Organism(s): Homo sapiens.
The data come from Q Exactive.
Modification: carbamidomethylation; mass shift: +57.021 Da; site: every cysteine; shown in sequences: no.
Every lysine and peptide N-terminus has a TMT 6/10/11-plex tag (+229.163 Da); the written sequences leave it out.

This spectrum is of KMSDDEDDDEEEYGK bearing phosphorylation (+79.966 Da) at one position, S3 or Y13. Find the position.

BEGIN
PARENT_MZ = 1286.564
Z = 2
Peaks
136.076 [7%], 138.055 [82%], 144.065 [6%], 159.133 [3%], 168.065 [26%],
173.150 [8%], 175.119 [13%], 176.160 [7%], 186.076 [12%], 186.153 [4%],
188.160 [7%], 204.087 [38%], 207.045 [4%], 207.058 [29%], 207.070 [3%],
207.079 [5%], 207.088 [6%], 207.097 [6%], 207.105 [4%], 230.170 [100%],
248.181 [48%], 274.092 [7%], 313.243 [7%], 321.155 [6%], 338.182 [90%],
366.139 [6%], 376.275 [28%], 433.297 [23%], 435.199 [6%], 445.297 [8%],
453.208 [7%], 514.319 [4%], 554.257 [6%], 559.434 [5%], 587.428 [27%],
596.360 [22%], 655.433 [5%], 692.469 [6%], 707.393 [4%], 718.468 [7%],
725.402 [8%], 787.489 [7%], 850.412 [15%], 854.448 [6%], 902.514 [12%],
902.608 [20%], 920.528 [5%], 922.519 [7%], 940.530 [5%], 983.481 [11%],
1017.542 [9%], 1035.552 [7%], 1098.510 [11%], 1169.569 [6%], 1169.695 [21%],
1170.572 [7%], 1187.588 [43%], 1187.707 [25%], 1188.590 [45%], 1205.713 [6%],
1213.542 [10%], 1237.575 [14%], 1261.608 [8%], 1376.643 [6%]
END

Site assignment: S3 (KMS[+79.9663]DDEDDDEEEYGK). The ion evidence from y3 at 596.360, y6 at 983.481 and y7 at 1098.510 matches a modified S3 and not a modification on Y13.

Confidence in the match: high
Peak annotations:
* 376.275 = y1
* 433.297 = y2
* 596.360 = y3
* 725.402 = y4
* 854.448 = y5
* 983.481 = y6
* 1098.510 = y7
* 1213.542 = y8
* 587.428 = b1
* 718.468 = b2
* 707.393 = y4-H2O
* 787.489 = b3-H3PO4
* 902.514 = b4-H3PO4
* 1017.542 = b5-H3PO4
* 1261.608 = b7-H3PO4
* 1376.643 = b8-H3PO4
* 559.434 = a1
* 1237.575 = parent-H3PO4 2+
* 136.076 = imm Y
* 230.170 = intact tag